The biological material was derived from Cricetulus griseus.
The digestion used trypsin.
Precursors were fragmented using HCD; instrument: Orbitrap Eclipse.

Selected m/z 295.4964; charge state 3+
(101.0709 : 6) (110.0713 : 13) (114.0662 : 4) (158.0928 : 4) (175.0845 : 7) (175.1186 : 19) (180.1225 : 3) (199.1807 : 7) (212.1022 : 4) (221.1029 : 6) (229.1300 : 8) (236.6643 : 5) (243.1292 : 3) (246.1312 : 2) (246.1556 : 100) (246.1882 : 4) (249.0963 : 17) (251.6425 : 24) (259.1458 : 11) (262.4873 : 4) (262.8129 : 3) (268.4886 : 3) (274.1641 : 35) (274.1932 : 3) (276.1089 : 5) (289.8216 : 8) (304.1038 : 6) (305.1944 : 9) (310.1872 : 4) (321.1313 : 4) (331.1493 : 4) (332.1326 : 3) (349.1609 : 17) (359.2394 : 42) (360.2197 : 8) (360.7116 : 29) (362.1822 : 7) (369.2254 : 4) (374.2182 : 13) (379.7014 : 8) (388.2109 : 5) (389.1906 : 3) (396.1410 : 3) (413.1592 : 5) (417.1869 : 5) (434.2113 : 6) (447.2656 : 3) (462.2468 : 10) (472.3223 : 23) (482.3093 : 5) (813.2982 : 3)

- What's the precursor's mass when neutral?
  883.467 Da [(m/z − 1.00728) × 3].

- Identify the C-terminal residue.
  Arginine, i.e. R.

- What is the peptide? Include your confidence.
  M[+15.9949]QHLIAR - 99%

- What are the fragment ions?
  101.0709 [imm(Q)] | 110.0713 [imm(H)] | 158.0928 [y1-NH3] | 175.1186 [y1] | 180.1225 [y3²⁺] | 212.1022 [b2-CH4SO] | 229.1300 [y2-NH3] | 236.6643 [y4²⁺] | 246.1556 [y2] | 274.1641 [parent-CH4SO³⁺] | 289.8216 [parent-NH3³⁺] | 305.1944 [y5²⁺] | 349.1609 [b3-CH4SO] | 359.2394 [y3] | 360.7116 [y6-NH3²⁺] | 369.2254 [y6²⁺] | 413.1592 [b3] | 462.2468 [b4-CH4SO] | 472.3223 [y4]

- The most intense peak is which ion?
  The peak at m/z 246.1556 comes from y2, that is, the last 2 residues (AR), charge 1+.

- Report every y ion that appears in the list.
  y1, y2, y3, y4, y5 and y6.